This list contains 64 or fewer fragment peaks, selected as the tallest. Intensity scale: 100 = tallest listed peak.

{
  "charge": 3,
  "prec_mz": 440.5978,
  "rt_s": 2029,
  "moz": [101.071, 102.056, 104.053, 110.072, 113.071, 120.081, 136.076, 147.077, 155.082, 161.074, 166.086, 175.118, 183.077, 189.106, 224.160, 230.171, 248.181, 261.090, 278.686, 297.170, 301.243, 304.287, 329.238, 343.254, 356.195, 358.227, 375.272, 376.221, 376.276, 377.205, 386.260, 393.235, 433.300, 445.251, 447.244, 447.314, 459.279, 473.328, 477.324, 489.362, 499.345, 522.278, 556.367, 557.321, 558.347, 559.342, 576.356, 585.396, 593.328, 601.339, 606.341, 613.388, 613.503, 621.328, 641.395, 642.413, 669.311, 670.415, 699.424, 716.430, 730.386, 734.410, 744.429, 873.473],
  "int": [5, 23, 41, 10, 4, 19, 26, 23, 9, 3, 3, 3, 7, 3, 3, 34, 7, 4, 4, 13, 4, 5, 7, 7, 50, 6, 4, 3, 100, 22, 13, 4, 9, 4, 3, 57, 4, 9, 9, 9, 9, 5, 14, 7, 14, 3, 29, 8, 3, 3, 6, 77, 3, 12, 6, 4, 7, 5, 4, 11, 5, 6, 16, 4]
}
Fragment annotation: 102.06 imm(E), 104.05 imm(M), 224.16 y2 2+, 230.17 tag ion, 261.09 int. ME, 301.24 a1, 329.24 b1, 376.28 y1, 386.26 b2, 447.31 y2, 499.35 b3, 556.37 b4, 558.35 y3-H2O, 576.36 y3, 585.40 a5, 613.39 b5, 716.43 a6, 744.43 b6, 873.47 b7
Hits:
* [TMT6plex]-VGLGGMEAK[TMT6plex]: almost certain
Calculated monoisotopic mass: 1318.7685 Da | Precursor error: +2.4 ppm | Explained intensity: 56% | Protein match: Delta-1-pyrroline-5-carboxylate synthase (Aldh18a1, A0A8I6AAN3) | Protein's organism: Rattus norvegicus | Residues the ladder does not order: none

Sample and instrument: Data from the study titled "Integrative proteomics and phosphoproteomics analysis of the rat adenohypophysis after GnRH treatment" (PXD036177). Sample organism: Rattus norvegicus. Digestion was done with trypsin. Spectra from Q Exactive HF, fragmentation method HCD.